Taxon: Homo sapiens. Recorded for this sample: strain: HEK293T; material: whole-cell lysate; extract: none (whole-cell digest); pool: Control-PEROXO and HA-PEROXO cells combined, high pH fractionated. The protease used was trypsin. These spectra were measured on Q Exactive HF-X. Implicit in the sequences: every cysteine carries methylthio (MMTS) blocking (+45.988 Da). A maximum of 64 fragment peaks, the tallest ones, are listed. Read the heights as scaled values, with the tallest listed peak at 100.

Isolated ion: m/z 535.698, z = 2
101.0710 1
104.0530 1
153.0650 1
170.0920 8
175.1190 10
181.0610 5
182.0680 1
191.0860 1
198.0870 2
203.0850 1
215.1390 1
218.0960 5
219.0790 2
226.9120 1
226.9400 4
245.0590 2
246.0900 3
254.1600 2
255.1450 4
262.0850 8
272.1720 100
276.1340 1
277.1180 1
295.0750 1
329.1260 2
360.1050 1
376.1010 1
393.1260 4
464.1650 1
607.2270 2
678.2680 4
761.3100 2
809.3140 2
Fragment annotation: 104.05 imm. M, 175.12 y1, 198.09 b2-CH4SO, 203.09 int(MA), 245.06 b2-NH3, 254.16 y2-H2O, 255.15 y2-NH3, 262.09 b2, 272.17 y2, 329.13 b3-CH4SO, 376.10 b3-NH3, 393.13 b3, 464.17 b4, 607.23 y5, 678.27 y6, 809.31 y7
Proposed sequence: NM(ox)MAACDPR
Certainty: firm, 98%
Next best: -
Elemental formula: C39H67N13O14S4; Intensity explained: 78%; Backbone bonds with an ion: 5 of 8; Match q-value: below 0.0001; Neutral mass: 1069.381 Da; Order not shown by the fragments: N1-M2, A5-D7